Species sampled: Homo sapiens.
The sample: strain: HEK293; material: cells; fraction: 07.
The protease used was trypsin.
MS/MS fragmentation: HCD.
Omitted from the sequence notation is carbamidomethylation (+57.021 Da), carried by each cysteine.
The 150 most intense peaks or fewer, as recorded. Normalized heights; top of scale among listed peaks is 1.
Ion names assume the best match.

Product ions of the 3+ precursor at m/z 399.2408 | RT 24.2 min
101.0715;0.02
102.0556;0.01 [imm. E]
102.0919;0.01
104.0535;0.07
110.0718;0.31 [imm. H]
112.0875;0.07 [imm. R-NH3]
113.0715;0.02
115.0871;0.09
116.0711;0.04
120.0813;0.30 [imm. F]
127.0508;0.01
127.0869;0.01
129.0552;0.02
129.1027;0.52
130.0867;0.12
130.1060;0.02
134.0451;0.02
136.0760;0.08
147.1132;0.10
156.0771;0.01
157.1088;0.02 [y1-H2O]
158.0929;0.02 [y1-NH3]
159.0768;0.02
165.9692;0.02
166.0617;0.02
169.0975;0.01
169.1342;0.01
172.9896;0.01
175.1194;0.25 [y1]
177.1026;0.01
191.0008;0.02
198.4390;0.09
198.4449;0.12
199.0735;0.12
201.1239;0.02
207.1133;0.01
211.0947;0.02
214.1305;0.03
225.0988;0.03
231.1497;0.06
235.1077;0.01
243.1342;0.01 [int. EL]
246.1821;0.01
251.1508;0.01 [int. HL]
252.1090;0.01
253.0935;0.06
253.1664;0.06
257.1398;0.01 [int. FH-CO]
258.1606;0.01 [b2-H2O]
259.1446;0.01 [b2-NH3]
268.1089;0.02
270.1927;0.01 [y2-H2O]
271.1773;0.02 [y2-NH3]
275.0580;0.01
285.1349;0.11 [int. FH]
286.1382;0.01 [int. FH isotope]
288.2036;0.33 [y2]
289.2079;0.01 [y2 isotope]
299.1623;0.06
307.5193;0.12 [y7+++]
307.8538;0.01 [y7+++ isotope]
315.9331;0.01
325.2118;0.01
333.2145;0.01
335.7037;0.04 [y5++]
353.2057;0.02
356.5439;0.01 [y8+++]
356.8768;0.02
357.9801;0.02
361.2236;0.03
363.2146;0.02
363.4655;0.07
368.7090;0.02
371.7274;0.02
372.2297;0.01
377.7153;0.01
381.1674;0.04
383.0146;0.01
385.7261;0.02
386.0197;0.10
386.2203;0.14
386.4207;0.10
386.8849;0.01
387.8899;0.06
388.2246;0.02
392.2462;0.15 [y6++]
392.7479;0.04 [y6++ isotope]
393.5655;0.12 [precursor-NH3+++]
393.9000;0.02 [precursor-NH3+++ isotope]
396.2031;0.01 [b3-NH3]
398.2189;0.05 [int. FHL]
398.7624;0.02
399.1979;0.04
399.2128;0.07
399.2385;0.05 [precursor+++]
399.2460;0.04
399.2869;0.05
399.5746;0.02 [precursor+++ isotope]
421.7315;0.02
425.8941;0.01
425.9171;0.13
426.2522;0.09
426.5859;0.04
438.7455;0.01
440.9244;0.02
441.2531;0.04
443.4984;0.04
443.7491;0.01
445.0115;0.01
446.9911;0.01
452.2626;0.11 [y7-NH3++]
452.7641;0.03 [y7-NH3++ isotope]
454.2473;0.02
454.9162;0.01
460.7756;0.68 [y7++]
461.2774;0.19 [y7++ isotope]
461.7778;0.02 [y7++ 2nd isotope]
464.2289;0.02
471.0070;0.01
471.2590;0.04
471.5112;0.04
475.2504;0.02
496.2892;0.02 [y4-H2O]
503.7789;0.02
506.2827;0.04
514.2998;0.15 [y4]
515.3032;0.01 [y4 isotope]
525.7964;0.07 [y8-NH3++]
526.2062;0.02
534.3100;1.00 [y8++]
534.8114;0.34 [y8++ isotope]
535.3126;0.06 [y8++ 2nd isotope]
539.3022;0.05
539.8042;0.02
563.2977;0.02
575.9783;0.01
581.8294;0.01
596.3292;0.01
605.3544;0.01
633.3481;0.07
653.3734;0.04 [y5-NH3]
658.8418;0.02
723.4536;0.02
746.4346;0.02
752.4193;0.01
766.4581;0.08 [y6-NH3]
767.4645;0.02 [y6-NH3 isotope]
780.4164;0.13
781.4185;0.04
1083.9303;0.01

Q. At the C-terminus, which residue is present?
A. That is arginine (R).

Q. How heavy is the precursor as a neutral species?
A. Multiplying (m/z − 1.00728) by 3 gives a neutral mass of 1194.701 Da.

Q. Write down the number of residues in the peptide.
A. Peptide length = 9 residues.

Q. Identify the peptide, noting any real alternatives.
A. KFHLRPELR
ID confidence: 99%
Next best: n/a